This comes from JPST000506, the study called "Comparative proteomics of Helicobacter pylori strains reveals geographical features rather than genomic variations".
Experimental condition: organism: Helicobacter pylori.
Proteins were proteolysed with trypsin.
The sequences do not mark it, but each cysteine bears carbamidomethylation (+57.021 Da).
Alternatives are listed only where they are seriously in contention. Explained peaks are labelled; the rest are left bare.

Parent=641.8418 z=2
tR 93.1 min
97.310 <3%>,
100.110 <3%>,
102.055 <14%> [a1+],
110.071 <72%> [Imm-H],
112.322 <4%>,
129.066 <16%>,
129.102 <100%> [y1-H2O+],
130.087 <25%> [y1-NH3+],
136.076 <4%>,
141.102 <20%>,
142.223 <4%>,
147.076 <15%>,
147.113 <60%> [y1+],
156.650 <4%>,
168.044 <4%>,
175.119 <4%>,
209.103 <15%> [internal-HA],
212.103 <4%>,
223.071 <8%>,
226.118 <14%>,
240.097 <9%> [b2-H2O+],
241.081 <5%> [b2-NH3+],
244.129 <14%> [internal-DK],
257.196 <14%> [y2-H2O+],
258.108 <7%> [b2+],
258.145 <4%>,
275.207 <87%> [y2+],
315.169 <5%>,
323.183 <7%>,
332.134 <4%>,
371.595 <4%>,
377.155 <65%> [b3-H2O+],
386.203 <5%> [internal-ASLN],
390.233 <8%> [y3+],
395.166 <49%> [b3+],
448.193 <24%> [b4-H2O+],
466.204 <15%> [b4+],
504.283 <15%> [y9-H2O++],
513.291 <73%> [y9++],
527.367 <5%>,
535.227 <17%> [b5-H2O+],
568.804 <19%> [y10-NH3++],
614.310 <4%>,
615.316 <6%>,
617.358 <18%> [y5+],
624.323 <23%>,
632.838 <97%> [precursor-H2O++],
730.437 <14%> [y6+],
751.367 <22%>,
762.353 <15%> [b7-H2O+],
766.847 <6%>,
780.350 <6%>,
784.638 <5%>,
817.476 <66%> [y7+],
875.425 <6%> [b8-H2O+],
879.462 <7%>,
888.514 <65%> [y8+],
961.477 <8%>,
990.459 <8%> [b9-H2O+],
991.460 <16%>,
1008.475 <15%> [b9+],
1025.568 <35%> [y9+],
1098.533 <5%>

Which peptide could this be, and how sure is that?
EQHASLNLDKK
Probability correct: 99%

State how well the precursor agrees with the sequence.
Since the calculated m/z is 641.8411, the error works out to +1.0 ppm.

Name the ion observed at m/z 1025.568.
Peak m/z 1025.568 -> y9+: the last 9 residues (HASLNLDKK), charge 1+.

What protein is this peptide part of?
Large ribosomal subunit protein bL9 (rplI, P56035, Helicobacter pylori), residues 104 to 114.

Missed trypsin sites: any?
1, located after K10.